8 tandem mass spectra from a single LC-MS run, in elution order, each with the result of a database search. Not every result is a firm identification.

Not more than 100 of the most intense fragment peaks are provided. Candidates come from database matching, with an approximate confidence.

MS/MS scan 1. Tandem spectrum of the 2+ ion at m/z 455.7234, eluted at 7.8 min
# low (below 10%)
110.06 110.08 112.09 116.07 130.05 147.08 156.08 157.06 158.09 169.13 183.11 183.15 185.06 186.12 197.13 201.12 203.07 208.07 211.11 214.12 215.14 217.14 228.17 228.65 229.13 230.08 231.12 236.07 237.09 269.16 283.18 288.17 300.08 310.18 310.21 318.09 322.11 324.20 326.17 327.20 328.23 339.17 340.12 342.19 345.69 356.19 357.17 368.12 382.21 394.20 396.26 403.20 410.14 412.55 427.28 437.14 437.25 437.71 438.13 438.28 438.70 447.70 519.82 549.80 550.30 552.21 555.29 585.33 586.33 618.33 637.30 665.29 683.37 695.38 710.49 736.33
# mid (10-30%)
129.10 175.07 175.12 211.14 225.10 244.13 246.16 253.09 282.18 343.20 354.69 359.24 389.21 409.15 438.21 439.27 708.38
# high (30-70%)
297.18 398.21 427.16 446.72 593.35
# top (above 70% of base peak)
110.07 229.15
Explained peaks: y1 +R at 175.12, y2 +A at 246.16, y3 +L at 359.24, y4^2 +P at 228.65, y5 +H at 593.35, y5^2 at 297.18, y6 +D at 708.38, y6^2 at 354.69, y7^2 +S at 398.21, b2 +DS at 203.07, b3 +D at 318.09, b5 +HP at 552.21, b6 +L at 665.29, b7 +A at 736.33, y1-17 at 158.09, y2-17 at 229.13, y4-18 at 438.28, y4-17 at 439.27, y6-18^2 at 345.69, y7-18^2 at 389.21, b2-18 at 185.06, b3-18 at 300.08, b4-18 at 437.14, a2 at 175.07, a6 at 637.30, p-18^2 at 446.72, PL-28 internal at 183.15, PL internal at 211.14, DH-28 internal at 225.10, DH internal at 253.09, PLA internal at 282.18, SDH-18 internal at 322.11, SDH internal at 340.12, Imm-H at 110.07, Imm-R-17 at 112.09
Rank 1: DSDHPLAR, probability 0.99
Calculated mass: 909.4304 Da | Share of listed intensity explained: 54% | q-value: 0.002 | Precursor neutral mass: 909.432 Da

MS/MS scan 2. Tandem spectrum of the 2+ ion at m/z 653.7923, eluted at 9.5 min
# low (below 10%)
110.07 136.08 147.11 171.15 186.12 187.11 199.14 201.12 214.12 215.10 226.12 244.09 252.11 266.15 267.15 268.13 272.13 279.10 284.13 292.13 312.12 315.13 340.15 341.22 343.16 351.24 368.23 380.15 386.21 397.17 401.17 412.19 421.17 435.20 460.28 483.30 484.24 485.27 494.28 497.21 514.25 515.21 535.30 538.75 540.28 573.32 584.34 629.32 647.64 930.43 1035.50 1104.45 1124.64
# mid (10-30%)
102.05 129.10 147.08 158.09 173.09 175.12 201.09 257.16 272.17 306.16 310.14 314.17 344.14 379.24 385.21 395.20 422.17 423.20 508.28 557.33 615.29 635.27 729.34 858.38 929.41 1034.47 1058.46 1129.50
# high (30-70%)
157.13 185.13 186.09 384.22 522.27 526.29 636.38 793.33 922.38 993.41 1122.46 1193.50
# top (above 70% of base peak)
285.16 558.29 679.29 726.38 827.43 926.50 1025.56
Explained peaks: y1 +R at 175.12, y2 +M at 306.16, y3 +E at 435.20, y5 +PM[Oxidation] at 679.29, y5^2 at 340.15, y6 +N at 793.33, y6^2 at 397.17, y7 +E at 922.38, y8 +A at 993.41, y8^2 at 497.21, y9 +E at 1122.46, y10 +A at 1193.50, b2 +IA at 185.13, b3 +E at 314.17, b4 +A at 385.21, b5 +E at 514.25, y1-17 at 158.09, y5-64 at 615.29, y6-64 at 729.34, y7-64 at 858.38, y8-64 at 929.41, y9-64 at 1058.46, y9-18 at 1104.45, y10-64 at 1129.50, a2 at 157.13, AEN internal at 315.13, AEAE internal at 401.17, AENP internal at 412.19, Imm-E at 102.05
Rank 1: IAEAENPM[Oxidation]EMR, probability 0.95
Calculated mass: 1305.5693 Da | Share of listed intensity explained: 36% | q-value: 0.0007 | Precursor neutral mass: 1305.570 Da

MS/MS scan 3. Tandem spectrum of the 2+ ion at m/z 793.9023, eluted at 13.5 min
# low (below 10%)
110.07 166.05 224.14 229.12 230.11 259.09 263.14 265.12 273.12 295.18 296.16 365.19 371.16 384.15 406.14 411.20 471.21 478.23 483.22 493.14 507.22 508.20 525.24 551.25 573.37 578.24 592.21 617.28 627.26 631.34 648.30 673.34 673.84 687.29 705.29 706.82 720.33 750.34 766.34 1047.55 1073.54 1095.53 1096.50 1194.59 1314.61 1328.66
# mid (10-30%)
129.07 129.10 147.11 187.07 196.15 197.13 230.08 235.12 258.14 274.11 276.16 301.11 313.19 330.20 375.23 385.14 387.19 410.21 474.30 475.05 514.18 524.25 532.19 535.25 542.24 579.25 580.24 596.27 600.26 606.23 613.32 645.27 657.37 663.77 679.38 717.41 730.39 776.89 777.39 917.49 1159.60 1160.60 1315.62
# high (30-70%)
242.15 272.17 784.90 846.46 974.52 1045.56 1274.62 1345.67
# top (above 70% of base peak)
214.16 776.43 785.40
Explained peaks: y1 +K at 147.11, y2 +E at 276.16, y3 +V at 375.23, y4 +V at 474.30, y5 +V at 573.37, y7 +GS at 717.41, y8 +E at 846.46, y9 +A at 917.49, y10 +G at 974.52, y11 +A at 1045.56, y12 +N at 1159.60, y13 +N[Deamidated] at 1274.62, y14 +A at 1345.67, y14^2 at 673.34, b2 +QI at 242.15, b3 +A at 313.19, y1-18 at 129.10, y2-18 at 258.14, b2-18 at 224.14, b3-18 at 295.18, b3-17 at 296.16, b4-18 at 410.21, b5-18 at 524.25, b5-17 at 525.24, b6-17 at 596.27, b12-17 at 1096.50, b13-18 at 1194.59, a2 at 214.16, p-18^2 at 784.90, p-17^2 at 785.40, AG internal at 129.07, AN[Deamidated] internal at 187.07, VE internal at 229.12, N[Deamidated]N internal at 230.08, EGS internal at 274.11, AN[Deamidated]N internal at 301.11, y14^2 isotope at 673.84
Rank 1: QIAN[Deamidated]NAGAEGSVVVEK, probability 0.50 / QIANN[Deamidated]AGAEGSVVVEK, probability 0.35
Precursor neutral mass: 1585.790 Da

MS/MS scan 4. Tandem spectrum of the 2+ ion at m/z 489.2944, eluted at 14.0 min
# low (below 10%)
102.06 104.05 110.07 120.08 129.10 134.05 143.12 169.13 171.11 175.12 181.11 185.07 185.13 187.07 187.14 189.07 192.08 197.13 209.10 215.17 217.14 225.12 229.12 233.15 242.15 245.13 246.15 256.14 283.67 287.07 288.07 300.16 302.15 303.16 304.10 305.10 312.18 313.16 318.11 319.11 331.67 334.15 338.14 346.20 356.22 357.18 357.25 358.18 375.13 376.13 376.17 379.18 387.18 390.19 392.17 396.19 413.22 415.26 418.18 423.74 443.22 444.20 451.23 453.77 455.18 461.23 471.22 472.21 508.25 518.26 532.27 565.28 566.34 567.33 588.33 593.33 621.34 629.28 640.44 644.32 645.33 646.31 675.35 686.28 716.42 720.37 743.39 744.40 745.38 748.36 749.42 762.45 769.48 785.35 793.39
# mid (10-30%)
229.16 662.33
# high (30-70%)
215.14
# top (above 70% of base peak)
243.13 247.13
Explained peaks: y2 +PL at 229.16, y3 +K at 357.25, y6 +LGI at 640.44, y7 +E at 769.48, y8^2 +H at 453.77, b2 +AH at 209.10, b3 +E at 338.14, b4 +L at 451.23, b5 +G at 508.25, b6 +I at 621.34, b7 +K at 749.42, b8^2 +P at 423.74, a2 at 181.11, Imm-E at 102.06, Imm-H at 110.07
Rank 1: AHELGIKPL, probability 0.90
Calculated mass: 976.5706 Da | Share of listed intensity explained: 11% | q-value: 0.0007 | Precursor neutral mass: 976.574 Da

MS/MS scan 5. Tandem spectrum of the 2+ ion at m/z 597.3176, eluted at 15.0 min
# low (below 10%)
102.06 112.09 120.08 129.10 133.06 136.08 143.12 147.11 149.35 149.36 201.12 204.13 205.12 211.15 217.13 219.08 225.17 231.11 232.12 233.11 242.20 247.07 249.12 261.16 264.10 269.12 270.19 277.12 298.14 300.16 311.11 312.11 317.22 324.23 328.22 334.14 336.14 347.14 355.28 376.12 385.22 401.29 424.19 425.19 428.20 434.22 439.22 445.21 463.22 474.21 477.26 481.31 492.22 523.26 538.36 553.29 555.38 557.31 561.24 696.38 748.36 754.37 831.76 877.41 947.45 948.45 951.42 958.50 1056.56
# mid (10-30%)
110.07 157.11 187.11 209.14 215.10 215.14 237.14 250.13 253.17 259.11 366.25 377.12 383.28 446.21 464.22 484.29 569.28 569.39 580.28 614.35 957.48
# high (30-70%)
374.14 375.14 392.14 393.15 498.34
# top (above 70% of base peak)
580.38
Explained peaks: y1 +K at 147.11, y2 +G at 204.13, y3 +I at 317.22, y6 +PAE at 614.35, y9 +DID at 957.48, y10 +V at 1056.56, b2 +HV at 237.14, b5 +DID at 580.28, b7 +PA at 748.36, b8 +E at 877.41, y1-18 at 129.10, y2-17 at 187.11, a2 at 209.14, Imm-E at 102.06, Imm-H at 110.07
Rank 1: HVDIDPAEIGK, probability 0.70
Precursor neutral mass: 1192.621 Da

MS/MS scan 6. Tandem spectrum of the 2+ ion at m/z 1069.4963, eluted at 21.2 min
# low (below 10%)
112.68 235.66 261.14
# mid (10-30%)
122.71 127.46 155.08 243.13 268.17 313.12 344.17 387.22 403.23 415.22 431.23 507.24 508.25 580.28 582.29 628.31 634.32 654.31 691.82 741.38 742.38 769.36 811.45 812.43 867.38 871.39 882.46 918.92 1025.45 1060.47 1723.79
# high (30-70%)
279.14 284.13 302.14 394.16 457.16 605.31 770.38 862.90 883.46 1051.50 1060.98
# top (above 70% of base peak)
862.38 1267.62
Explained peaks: y4 at 508.25, y5 +P at 605.31, y11 at 1267.62, y11^2 at 634.32, y12^2 +D at 691.82, y15 +PED at 1723.79, y15^2 at 862.38, y16^2 +L at 918.92, b3 +ATE at 302.14, b4 +L at 415.22, y18-17^2 at 1025.45, b2-18 at 155.08, b3-18 at 284.13, a4 at 387.22, p-17^2 at 1060.98, EL internal at 243.13, PEDD internal at 457.16
Rank 1: ATELPEDDPLNSNHPGEFR, probability 0.90
Calculated mass: 2136.9712 Da | Share of listed intensity explained: 47% | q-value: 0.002 | Precursor neutral mass: 2136.978 Da

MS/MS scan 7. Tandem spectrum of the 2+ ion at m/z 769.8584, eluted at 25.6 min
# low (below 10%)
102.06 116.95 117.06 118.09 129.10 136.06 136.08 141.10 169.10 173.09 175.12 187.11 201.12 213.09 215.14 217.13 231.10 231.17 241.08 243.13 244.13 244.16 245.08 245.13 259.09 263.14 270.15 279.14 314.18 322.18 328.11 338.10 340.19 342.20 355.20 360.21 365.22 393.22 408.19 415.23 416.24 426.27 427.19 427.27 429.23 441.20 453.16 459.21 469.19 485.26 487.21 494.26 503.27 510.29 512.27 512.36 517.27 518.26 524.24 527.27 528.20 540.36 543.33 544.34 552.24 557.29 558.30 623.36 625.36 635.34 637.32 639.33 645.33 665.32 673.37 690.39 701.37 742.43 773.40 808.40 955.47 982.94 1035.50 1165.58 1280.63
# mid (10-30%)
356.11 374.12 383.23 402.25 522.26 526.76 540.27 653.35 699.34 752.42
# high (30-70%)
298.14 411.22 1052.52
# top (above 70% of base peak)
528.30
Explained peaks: y1 +R at 175.12, y3 +QV at 402.25, y4 +N[Deamidated] at 517.27, y5 +Q at 645.33, y6 +Y at 808.40, y7 +F at 955.47, y8 +P at 1052.52, y8^2 at 526.76, y10 +DI at 1280.63, b2 +EE at 259.09, b3 +D at 374.12, b4 +I at 487.21, b2-18 at 241.08, b3-18 at 356.11, b4-18 at 469.19, a1 at 102.06, a2 at 231.10, a4 at 459.21, PFY internal at 408.19, Imm-Y at 136.08
Rank 1: EEDIPFYQN[Deamidated]QVR, probability 0.99
Calculated mass: 1537.7049 Da | Share of listed intensity explained: 28% | Precursor neutral mass: 1537.702 Da

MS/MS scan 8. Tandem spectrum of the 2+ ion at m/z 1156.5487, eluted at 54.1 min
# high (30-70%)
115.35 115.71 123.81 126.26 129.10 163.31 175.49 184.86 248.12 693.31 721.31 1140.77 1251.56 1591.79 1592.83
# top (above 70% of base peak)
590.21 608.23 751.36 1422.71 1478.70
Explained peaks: y2 +TQ at 248.12, y6 at 751.36, y10 at 1251.56, y13 +GGL at 1478.70, y14 +L at 1591.79, b5 at 608.23, b6 +I at 721.31, b5-18 at 590.21, a6 at 693.31
Rank 1: EYADEILGGLEEELDKIM[Oxidation]TQ, probability 0.90
Calculated mass: 2311.0777 Da | Share of listed intensity explained: 52% | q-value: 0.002 | From protein: ATPase (SAMN02745219_02880, A0A1M6KGH9) | Precursor neutral mass: 2311.083 Da

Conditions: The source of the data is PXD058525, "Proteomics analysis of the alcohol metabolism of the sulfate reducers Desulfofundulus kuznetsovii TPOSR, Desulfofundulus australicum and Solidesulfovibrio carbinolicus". The sample: organism: Desulfofundulus kuznetsovii; strain: TPOSR; material: cells; genotype: wild type; treatment: electron donor: butanol; dose: 5 mM; medium: sulfate basal medium with cobalt and vitamin B12; time: mid-exponential phase; setting: 55 °C. The digesting enzyme was trypsin. Acquisition details: instrument Orbitrap Exploris 480, fragmentation HCD.